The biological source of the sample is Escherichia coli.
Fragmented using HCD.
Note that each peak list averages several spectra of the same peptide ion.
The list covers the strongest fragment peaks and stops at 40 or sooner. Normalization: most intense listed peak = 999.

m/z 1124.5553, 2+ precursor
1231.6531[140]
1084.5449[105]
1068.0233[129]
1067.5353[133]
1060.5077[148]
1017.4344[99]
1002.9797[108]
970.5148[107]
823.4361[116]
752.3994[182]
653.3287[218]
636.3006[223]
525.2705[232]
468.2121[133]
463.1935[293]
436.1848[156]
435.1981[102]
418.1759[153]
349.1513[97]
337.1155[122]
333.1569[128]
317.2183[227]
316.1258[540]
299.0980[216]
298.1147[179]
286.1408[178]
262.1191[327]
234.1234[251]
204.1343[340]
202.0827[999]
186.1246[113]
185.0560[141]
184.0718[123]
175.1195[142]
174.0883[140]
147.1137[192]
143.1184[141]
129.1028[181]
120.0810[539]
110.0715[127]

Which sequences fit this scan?
NSNFFGLVDGLNFAVQY[Nitro]LGK
Certainty: high

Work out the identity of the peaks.
mz,ion
120.08,imm F
129.10,y1-H2O
147.11,y1
174.09,a2
184.07,b2-H2O
185.06,b2-NH3
186.12,y2-H2O
202.08,b2
204.13,y2
234.12,int. NF-CO
262.12,int. NF
286.14,int. DGL
298.11,b3-H2O
299.10,b3-NH3
316.13,b3
317.22,y3
333.16,int. NFA
337.12,int. QY[Nitro]
349.15,int. SNF
435.20,a4
436.18,int. VQY[Nitro]
463.19,b4
525.27,y4
636.30,y5-NH3
653.33,y5
752.40,y6
823.44,y7
970.51,y8
1067.54,y19++
1068.02,y19++ 13C
1084.54,y9

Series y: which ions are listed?
y1, y2, y3, y4, y5, y6, y7, y8, y9 and y19.

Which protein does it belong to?
Outer membrane porin F (ompF, P02931), residues 163 to 182.

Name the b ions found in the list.
b2, b3 and b4.